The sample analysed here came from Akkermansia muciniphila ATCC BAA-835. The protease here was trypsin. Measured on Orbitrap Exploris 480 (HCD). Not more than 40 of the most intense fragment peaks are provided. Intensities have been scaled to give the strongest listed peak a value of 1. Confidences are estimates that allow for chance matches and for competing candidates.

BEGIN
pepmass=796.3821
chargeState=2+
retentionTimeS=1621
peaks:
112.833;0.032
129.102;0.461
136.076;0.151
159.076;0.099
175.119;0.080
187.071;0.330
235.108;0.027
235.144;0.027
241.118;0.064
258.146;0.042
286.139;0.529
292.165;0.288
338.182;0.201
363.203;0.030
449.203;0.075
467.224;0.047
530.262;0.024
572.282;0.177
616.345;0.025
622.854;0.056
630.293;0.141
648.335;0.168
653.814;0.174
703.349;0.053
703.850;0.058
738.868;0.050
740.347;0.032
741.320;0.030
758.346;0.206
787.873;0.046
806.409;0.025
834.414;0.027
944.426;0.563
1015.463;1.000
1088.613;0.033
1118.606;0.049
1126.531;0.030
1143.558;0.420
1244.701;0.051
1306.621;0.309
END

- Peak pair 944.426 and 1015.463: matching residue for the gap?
  Observed 71.037, residue mass 71.037, matched to alanine (A).

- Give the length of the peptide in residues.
  Residues: 12.

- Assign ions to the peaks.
  175.119: y1 +R | 338.182: y2 +Y | 467.224: y3 +E | 630.293: y4 +Y | 758.346: y5 +Q | 944.426: y6 +W | 1015.463: y7 +A | 1143.558: y8 +K | 572.282: y8^2 | 1306.621: y9 +Y | 653.814: y9^2 | 703.349: y10^2 +V | 738.868: y11^2 +A | 187.071: b2 +DA | 286.139: b3 +V | 449.203: b4 +Y | 648.335: b6 +KA | 834.414: b7 +W | 741.320: y5-17 | 1126.531: y8-17 | 159.076: a2 | 258.146: a3 | 787.873: precursor-17^2 | 292.165: internal YK | 363.203: internal YKA | 136.076: Imm-Y | 703.850: y10^2 M+1

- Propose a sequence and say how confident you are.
  DAVYKAWQYEYR
Confidence in the match: secure

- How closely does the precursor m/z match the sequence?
  By calculation the m/z is 796.3806, which means an error of +1.9 ppm.

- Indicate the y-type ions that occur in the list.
  y1, y2, y3, y4, y5, y6, y7, y8, y9, y10 and y11.

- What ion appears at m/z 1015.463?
  m/z 1015.463: y7, the last 7 residues (AWQYEYR), charge 1+.

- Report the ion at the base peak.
  At m/z 1015.463 the ion is y7, which denotes the last 7 residues (AWQYEYR), charge 1+.